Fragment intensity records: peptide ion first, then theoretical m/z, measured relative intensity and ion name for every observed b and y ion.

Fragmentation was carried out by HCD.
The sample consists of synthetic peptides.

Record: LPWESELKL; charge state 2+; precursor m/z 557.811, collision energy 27
132.102 / 240 (y1)
211.144 / 779 (b2)
260.197 / 627 (y2)
373.281 / 599 (y3)
397.223 / 252 (b3)
452.742 / 649 (y7(2+))
492.263 / 406 (b8(2+))
501.269 / 9999 (y8(2+))
502.324 / 71 (y4)
526.266 / 263 (b4)
589.356 / 547 (y5)
613.298 / 74 (b5)
718.398 / 605 (y6)
742.341 / 995 (b6)
855.425 / 950 (b7)
904.477 / 1666 (y7)
983.520 / 183 (b8)
1001.530 / 742 (y8)

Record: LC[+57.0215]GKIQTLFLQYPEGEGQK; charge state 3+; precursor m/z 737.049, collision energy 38
147.113 / 3093 (y1)
274.122 / 2461 (b2)
332.193 / 2092 (y3)
372.680 / 1571 (y7(2+))
459.238 / 487 (b4)
461.235 / 692 (y4)
518.257 / 3862 (y5)
572.323 / 1622 (b5)
647.299 / 762 (y6)
700.381 / 653 (b6)
744.352 / 9999 (y7)
801.429 / 820 (b7)
907.416 / 3086 (y8)
914.513 / 861 (b8)
1035.474 / 572 (y9)
1061.581 / 1564 (b9)

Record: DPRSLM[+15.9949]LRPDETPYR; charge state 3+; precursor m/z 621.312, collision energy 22
175.119 / 4554 (y1)
536.283 / 2839 (y4)
541.792 / 7856 (b9(2+))
569.304 / 2899 (b5)
599.306 / 9999 (b10(2+))
647.316 / 1751 (y10(2+))
663.827 / 2285 (b11(2+))
665.325 / 5762 (y5)
714.351 / 2205 (b12(2+))
747.375 / 3645 (y12(2+))
844.409 / 1892 (b14(2+))
877.405 / 2646 (y7)

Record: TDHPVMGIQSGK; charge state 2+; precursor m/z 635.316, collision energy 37
147.113 / 1915 (y1)
204.134 / 2810 (y2)
217.082 / 1200 (b2)
291.166 / 4658 (y3)
354.141 / 8691 (b3)
419.225 / 3110 (y4)
451.194 / 727 (b4)
458.750 / 876 (y9(2+))
527.279 / 937 (y10(2+))
532.309 / 733 (y5)
550.262 / 1562 (b5)
589.330 / 3186 (y6)
681.302 / 655 (b6)
720.371 / 4799 (y7)
738.324 / 2090 (b7)
819.439 / 1983 (y8)
851.408 / 1265 (b8)
916.492 / 9999 (y9)
979.467 / 370 (b9)
1066.499 / 181 (b10)